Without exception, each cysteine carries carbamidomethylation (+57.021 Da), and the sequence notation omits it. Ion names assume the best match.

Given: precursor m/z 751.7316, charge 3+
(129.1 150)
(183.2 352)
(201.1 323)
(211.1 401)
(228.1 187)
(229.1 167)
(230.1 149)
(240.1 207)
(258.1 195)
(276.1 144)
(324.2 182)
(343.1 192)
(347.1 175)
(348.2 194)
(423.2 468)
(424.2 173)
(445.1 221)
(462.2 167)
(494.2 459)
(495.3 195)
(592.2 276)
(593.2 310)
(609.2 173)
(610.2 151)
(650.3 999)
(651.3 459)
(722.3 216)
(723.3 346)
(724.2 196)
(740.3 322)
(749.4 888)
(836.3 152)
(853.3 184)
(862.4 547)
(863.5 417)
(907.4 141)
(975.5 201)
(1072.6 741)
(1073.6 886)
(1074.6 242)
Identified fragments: y2 at 276.1, y3 at 423.2, y4 at 494.2, y6 at 650.3, y7 at 749.4, y8 at 862.4, y9 at 975.5, y10 at 1072.6, b3 at 343.1, b6 at 740.3, b7 at 853.3, y1-H2O at 129.1, y2-H2O at 258.1, b6-H2O at 722.3, b6-NH3 at 723.3, b7-NH3 at 836.3, b8-NH3 at 907.4, a2 at 201.1, b5 or y5 at 593.2, y3 isotope at 424.2, y4 isotope at 495.3, y6 isotope at 651.3, b6-NH3 isotope at 724.2
Peptide matches:
1. IDNYSFIAEQPLIVGVAFEK, 99%
Modified residues: none; Chemical formula: C106H161N23O31; Calculated mass: 2252.1729 Da; Precursor error: +0.0 ppm; Bonds covered: 11 of 19; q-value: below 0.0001; Source protein: Peptidase-like (Tery_0783, Q117X1); Location: 167-186; Species: Trichodesmium erythraeum; Neutral mass: 2252.173 Da

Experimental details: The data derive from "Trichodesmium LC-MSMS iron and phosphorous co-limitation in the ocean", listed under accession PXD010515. The sample under study is from Trichodesmium erythraeum IMS101. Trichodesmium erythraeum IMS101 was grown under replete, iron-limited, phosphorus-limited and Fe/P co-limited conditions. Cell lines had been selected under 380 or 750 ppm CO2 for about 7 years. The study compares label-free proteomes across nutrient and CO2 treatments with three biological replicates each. Conditions of this sample: strain: IMS101. Protein cleavage by trypsin. MS instrument: Orbitrap Fusion. Fragments were measured at unit resolution, so match them within 0.5 m/z.